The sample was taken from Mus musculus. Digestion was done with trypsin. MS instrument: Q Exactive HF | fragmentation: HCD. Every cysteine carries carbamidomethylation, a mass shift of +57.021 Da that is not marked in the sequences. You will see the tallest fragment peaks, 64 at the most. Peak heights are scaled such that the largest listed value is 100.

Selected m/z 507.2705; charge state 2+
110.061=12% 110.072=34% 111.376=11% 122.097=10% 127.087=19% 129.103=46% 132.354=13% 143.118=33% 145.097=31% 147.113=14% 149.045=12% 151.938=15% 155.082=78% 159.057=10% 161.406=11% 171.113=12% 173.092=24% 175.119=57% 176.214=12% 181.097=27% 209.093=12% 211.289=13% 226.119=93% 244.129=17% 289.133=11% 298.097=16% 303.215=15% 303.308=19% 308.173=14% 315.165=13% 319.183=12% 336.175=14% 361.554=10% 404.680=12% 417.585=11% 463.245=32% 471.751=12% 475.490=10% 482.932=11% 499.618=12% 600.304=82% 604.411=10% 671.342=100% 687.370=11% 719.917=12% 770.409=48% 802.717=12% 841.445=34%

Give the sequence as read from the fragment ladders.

The precursor m/z of 507.2705 at charge 2+ translates to a neutral mass of 1012.526 Da.

Here is the y series, read from the C-terminus and starting from water plus a proton (19.018):
y1 175.119: +156.101 = R
y2 303.215: +128.096 = K
y3 463.245: +160.030 = C(+57.02)
y4 600.304: +137.059 = H
y5 671.342: +71.038 = A
y6 770.409: +99.067 = V
y7 841.445: +71.036 = A
Beyond the last y ion, up to the whole peptide (MH+): 172.09 = maybe A + T; order not shown

b ladder from the N-terminus, baseline proton = 1.007:
b2 173.092: +172.085 = maybe A + T; order not shown
b3 244.129: +71.037 = A

From these steps alone: (172.085 Da)AVAHCKR.

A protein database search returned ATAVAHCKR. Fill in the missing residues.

172.085 = AT (calculated 172.085)
Total: 1012.524 Da calculated, 1012.526 Da from the precursor.

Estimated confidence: 0.99
Ion assignments:
mz,ion
671.342,y5
226.119,b3-H2O
600.304,y4
155.082,b2-H2O
175.119,y1
770.409,y6
841.445,y7
110.072,H immonium
143.118,int. AV-CO
463.245,y3
145.097,a2
173.092,b2
244.129,b3
298.097,int. HC
303.215,y2
308.173,int. VAH
336.175,y5^2
171.113,int. AV
471.751,y8^2
289.133,int. CK